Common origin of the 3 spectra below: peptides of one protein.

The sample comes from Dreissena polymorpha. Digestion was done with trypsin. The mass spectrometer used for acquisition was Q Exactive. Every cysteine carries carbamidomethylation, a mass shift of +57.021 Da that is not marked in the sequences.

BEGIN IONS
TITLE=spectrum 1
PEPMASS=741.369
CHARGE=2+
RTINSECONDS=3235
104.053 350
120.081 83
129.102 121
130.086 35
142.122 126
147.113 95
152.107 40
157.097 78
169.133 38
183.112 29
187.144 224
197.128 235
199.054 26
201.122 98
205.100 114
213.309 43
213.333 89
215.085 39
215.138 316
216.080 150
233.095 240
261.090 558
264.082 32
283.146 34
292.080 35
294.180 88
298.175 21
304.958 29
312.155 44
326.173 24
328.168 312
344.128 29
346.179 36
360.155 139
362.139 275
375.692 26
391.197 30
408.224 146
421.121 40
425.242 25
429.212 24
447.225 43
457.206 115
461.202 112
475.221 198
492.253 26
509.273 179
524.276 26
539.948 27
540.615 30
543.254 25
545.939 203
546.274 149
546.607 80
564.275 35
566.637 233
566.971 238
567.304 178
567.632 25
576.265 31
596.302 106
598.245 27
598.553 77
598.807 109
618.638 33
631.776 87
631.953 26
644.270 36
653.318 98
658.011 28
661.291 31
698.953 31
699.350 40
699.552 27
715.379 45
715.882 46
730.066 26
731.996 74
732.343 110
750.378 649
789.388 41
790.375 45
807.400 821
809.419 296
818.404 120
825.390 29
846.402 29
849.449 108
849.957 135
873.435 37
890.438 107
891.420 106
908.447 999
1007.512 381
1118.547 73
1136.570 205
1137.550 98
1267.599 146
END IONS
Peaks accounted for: {"y1": 147.11, "y2": 294.18, "y3": 408.22, "y4": 509.27, "y5": 596.30, "y6": 653.32, "y7": 750.38, "y7 2+": 375.69, "y8": 807.40, "y9": 908.45, "y10": 1007.51, "y11": 1136.57, "y12": 1267.60, "b2": 215.14, "b3": 346.18, "b4": 475.22, "y1-H2O": 129.10, "y1-NH3": 130.09, "y3-NH3": 391.20, "y8-H2O": 789.39, "y8-NH3": 790.38, "y9-H2O": 890.44, "y9-NH3": 891.42, "y11-H2O": 1118.55, "b2-H2O": 197.13, "b3-H2O": 328.17, "b4-H2O": 457.21, "a2": 187.14, "a4": 447.23, "int. VT-H2O": 183.11, "int. VT": 201.12, "int. TM-CO": 205.10, "int. TM-H2O": 215.09, "int. TM": 233.10, "int. ME": 261.09, "int. TME-H2O": 344.13, "int. TME": 362.14, "imm(M)": 104.05, "imm(F)": 120.08}
Leading candidate: LTMEVTGPGSTNFK
Probability: 0.99

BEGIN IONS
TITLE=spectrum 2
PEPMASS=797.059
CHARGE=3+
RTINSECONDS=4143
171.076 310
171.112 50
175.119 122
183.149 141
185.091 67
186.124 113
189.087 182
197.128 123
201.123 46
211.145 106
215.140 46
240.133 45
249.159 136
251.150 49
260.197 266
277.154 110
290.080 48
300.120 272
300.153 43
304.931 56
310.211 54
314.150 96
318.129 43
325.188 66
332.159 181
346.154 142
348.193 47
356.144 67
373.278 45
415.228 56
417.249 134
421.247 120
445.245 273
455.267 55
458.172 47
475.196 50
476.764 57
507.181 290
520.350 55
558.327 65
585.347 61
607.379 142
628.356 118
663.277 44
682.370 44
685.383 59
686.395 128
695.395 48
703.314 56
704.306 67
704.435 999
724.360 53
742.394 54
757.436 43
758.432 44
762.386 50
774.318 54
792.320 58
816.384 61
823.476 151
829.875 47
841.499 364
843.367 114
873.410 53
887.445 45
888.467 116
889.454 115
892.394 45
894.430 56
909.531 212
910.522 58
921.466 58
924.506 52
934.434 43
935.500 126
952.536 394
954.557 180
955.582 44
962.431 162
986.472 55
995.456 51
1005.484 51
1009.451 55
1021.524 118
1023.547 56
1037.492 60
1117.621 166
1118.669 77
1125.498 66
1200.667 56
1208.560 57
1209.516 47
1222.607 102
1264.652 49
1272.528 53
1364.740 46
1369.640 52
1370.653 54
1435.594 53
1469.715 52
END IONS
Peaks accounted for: {"y2": 260.20, "y3": 373.28, "y4": 520.35, "y5": 607.38, "y6": 704.44, "y7": 841.50, "y7 2+": 421.25, "y9": 1117.62, "y10": 1264.65, "b2": 189.09, "b3": 318.13, "b6": 663.28, "b7": 792.32, "b9": 962.43, "b10": 1125.50, "b11": 1272.53, "b12": 1435.59, "b14 2+": 843.37, "y7-H2O": 823.48, "b2-H2O": 171.08, "b3-H2O": 300.12, "b7-H2O": 774.32, "a9": 934.43, "int. EGL": 300.15, "int. PSF-H2O": 314.15, "int. PSF": 332.16, "int. CGK": 346.15, "int. SFL": 348.19, "int. PSFL": 445.25, "int. ECGK": 475.20, "int. PSFLL": 558.33}
Leading candidate: STECGKEGLYM[Oxidation]YLHPSFLLK
Probability: 0.99

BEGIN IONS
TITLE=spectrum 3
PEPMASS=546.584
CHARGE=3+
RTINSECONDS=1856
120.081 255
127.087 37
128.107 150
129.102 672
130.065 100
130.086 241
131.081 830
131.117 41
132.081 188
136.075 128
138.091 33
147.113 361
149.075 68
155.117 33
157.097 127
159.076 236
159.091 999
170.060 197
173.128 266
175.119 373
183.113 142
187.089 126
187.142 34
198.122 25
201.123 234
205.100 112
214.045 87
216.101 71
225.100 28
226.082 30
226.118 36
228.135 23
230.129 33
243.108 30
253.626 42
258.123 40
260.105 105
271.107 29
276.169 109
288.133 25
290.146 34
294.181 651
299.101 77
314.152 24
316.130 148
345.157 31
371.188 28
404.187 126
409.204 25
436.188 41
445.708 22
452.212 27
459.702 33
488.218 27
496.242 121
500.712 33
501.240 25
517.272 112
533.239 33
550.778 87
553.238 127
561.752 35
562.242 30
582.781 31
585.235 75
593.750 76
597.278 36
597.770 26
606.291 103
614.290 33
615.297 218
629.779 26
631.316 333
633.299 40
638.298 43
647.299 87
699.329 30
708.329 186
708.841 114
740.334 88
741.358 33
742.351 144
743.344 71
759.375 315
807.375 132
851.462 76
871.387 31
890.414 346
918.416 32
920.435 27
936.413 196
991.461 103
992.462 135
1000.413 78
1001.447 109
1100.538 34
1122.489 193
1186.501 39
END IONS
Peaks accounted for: {"y1": 147.11, "y2": 294.18, "y3": 409.20, "y4": 496.24, "y5": 633.30, "y8 2+": 533.24, "y9 2+": 582.78, "y10 2+": 647.30, "y11 2+": 740.33, "b2": 159.08, "b3": 345.16, "y1-H2O": 129.10, "y1-NH3": 130.09, "y2-H2O": 276.17, "y5-H2O": 615.30, "y8-CH4SO 2+": 501.24, "y9-CH4SO 2+": 550.78, "y10-H2O 2+": 638.30, "a2": 131.08, "imm(F)": 120.08, "imm(W)": 159.09}
Leading candidate: SAWEVM[Oxidation]REHSDFK
Probability: 0.99

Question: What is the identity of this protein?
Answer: VWFA domain-containing protein (DPMN_143807, A0A9D4JKC9).

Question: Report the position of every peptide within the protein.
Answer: STECGKEGLYMYLHPSFLLK (111-130), SAWEVMREHSDFK (268-280), LTMEVTGPGSTNFK (532-545).

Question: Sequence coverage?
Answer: 5% of the protein: 47 of 908 residues.